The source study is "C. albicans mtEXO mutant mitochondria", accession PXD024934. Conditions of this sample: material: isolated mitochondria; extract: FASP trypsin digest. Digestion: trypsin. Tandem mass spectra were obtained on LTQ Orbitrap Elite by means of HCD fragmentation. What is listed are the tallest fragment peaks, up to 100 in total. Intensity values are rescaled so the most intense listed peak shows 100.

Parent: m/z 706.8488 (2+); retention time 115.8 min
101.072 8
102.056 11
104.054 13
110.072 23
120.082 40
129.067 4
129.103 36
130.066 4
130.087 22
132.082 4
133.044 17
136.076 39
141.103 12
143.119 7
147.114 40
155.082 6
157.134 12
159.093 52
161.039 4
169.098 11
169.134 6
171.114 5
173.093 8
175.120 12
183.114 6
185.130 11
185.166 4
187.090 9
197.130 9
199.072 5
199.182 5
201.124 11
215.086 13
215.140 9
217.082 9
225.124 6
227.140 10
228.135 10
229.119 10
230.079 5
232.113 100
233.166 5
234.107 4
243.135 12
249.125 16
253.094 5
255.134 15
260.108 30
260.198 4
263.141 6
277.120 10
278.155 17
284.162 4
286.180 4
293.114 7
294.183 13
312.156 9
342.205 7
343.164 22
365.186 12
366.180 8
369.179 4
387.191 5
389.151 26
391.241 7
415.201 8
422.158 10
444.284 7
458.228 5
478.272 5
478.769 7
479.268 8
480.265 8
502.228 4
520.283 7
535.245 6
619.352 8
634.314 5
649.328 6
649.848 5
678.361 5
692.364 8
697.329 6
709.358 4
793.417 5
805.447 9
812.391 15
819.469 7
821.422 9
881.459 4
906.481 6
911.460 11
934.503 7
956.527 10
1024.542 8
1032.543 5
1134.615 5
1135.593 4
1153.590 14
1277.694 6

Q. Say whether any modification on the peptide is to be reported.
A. Yes. Reportable: carbamidomethylation on C1.

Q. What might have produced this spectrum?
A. {"C(+57.02)VELVYEELMK": "almost certain"}

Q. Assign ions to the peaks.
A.
| m/z | ion |
|---|---|
| 147.114 | y1 |
| 278.155 | y2 |
| 391.241 | y3 |
| 520.283 | y4 |
| 649.328 | y5 |
| 812.391 | y6 |
| 911.460 | y7 |
| 1024.542 | y8 |
| 1153.590 | y9 |
| 260.108 | b2 |
| 389.151 | b3 |
| 129.103 | y1-H2O |
| 130.087 | y1-NH3 |
| 133.044 | a1 |
| 232.113 | a2 |
| 342.205 | internal-VEL |
| 422.158 | internal-YEE |
| 535.245 | internal-YEEL |
| 102.056 | immonium E |
| 104.054 | immonium M |
| 136.076 | immonium Y |

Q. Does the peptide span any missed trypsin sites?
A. No missed sites.